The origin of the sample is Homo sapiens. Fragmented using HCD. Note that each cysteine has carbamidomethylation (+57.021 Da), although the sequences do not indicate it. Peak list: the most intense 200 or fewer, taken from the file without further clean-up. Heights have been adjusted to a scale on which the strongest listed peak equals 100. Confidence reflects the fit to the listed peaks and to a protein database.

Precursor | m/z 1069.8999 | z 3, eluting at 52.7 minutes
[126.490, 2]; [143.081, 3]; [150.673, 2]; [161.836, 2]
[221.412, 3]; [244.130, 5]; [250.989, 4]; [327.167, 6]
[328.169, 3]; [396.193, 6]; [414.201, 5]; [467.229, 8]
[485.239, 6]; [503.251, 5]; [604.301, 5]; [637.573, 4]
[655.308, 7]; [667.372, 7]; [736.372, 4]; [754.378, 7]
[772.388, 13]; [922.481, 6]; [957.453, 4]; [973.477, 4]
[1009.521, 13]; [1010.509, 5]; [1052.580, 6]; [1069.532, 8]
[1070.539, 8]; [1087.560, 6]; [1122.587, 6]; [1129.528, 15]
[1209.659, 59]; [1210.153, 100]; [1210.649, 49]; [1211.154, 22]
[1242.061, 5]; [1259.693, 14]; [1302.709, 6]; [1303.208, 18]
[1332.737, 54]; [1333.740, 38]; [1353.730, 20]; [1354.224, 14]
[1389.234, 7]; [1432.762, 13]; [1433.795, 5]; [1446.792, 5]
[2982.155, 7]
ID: AATTSATSVPFAATATANQIPIISAEHLTSHK - 90%
Modified residues: none; Formula: C140H227N39O47; Matched intensity: 68%; Bonds covered: 9 of 31; Protein match: Muscleblind-like protein 1 (MBNL1, Q9NR56); Residues: 352-383; Measured neutral mass: 3206.678 Da
Peaks accounted for:
922.481,y8
1009.521,y9
1122.587,y10
1332.737,y12
1209.659,y23(2+)
1302.709,y25(2+)
143.081,b2
244.130,b3
503.251,b6
604.301,b7
327.167,b4-18
414.201,b5-18
485.239,b6-18
772.388,b9-18
1087.560,b12-18
1210.153,y23(2+) M+1
1210.649,y23(2+) M+2
1211.154,y23(2+) M+3
1303.208,y25(2+) M+1
1333.740,y12 M+1